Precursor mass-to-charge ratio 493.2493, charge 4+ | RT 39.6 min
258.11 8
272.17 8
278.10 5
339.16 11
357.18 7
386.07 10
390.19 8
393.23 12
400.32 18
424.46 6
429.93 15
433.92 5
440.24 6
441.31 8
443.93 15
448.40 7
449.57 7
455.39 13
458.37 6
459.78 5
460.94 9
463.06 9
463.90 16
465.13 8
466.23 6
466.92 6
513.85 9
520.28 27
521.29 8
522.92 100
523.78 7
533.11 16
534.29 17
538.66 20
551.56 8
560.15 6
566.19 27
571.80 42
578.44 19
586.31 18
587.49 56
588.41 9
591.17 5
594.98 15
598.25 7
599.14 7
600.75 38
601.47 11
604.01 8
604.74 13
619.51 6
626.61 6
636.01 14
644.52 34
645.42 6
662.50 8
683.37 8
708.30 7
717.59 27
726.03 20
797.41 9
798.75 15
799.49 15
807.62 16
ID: (cam)-ISVYYNEASSHKYVPR
Posterior probability: 65%
Measured neutral mass: 1968.968 Da
Ions assigned:
- b2, 258.11
- y2, 272.17
- b3-H2O, 339.16
- b3, 357.18
- y6++, 400.32
- y7++, 443.93
- b4, 520.28
- b4 isotope, 521.29
- y9++, 522.92
- y4, 534.29
- y14+++, 571.80
- b10++, 586.31
- y10++, 587.49
- y15+++, 600.75
- y11++, 644.52
- y5, 662.50
- b5, 683.37
- y12++, 726.03
- b6, 797.41
- y6, 799.49
- y13++, 807.62

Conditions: The study's record names Mus musculus and Rattus norvegicus. The sample: material: brain membrane fraction; treatment: affinity purification with anti-RTN4R; method: Orbitrap Elite, CID top10. Proteolysis was carried out with trypsin. Fragment masses are of low resolution, good to about 0.5 m/z.